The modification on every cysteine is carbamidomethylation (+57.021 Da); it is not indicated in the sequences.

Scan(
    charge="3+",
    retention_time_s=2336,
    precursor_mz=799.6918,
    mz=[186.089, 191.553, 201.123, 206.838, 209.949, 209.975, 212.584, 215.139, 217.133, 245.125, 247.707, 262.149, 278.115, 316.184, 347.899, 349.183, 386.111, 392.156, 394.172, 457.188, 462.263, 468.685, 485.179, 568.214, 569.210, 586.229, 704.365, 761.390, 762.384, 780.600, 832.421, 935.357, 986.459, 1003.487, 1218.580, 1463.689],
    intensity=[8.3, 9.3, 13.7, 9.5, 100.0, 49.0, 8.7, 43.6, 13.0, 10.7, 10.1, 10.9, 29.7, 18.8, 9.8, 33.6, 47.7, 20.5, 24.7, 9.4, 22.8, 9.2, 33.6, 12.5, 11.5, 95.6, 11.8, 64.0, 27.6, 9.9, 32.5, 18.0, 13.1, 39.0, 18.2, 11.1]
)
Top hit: YNNWQNDPFSQGNAGNQISSR, firm, 99%
Elemental formula: C101H145N33O36 | Theoretical neutral mass: 2396.0530 Da | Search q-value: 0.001 | From protein: Phospholipase B-like protein A (plbA, Q550U9) | Residues: 455-475 | Observed mass: 2396.054 Da
Peak labels:
761.39,y7
1003.49,y10
349.18,y3
832.42,y8
278.12,b2
462.26,y4
392.16,b3
1218.58,y12
935.36,b7
986.46,y10-NH3
704.37,y6
262.15,y2
245.13,y2-NH3

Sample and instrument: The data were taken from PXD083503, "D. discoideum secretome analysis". Sample species: Dictyostelium discoideum. Recorded for this sample: material: culture supernatant (secretome); treatment: starvation; time: 6 h; medium: phosphate buffer-sorbitol with 100 µM CaCl2. Digested with trypsin. Acquisition instrument: Q Exactive.